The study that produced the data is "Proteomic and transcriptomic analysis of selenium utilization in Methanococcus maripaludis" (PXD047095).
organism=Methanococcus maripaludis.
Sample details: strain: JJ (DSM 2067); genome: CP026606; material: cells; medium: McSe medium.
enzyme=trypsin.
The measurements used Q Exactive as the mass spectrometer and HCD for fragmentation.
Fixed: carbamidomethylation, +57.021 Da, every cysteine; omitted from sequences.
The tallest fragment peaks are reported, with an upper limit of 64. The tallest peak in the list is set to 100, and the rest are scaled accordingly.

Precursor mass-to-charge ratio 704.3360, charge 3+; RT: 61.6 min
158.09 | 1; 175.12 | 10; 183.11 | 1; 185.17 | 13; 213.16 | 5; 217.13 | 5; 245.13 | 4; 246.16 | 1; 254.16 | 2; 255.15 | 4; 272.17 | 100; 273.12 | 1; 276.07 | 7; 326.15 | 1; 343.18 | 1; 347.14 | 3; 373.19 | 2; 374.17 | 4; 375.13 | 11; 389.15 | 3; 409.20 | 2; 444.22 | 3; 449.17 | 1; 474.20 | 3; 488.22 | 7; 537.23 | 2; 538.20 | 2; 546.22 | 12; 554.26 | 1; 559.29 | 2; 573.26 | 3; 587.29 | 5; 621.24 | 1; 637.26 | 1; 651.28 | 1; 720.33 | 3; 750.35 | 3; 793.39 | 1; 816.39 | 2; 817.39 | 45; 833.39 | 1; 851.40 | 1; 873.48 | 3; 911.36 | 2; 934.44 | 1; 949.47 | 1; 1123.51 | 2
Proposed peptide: VICDVYTTNGK[Carbamyl]PFEGDPR
Confidence: 0.90
Modified residues: carbamylation on K11
Chemical formula: C91H139N25O31S
Calculated monoisotopic mass: 2109.9790 Da
Mass error: +3.4 ppm
Matched intensity: 91%
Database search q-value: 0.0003
From protein: Glutamine synthetase (glnA, O59648)
Neutral mass: 2109.986 Da
Matched peaks: 158.09 [y1-NH3+] | 175.12 [y1+] | 185.17 [a2+] | 213.16 [b2+] | 217.13 [int. PF-CO] | 245.13 [int. PF] | 254.16 [y2-H2O+] | 255.15 [y2-NH3+] | 272.17 [y2+] | 273.12 [int. TNG] | 276.07 [int. CD] | 343.18 [int. NGK[Carbamyl]] | 373.19 [b3+] | 374.17 [int. PFE] | 375.13 [int. CDV] | 389.15 [int. ICD] | 409.20 [y7++] | 444.22 [y4+] | 449.17 [int. FEGD] | 488.22 [b4+] | 538.20 [int. CDVY] | 546.22 [int. PFEGD] | 559.29 [a5+] | 573.26 [y5+] | 587.29 [b5+] | 720.33 [y6+] | 750.35 [b6+] | 817.39 [y7+] | 833.39 [b7-H2O+] | 851.40 [b7+] | 934.44 [b8-H2O+] | 1123.51 [b10+]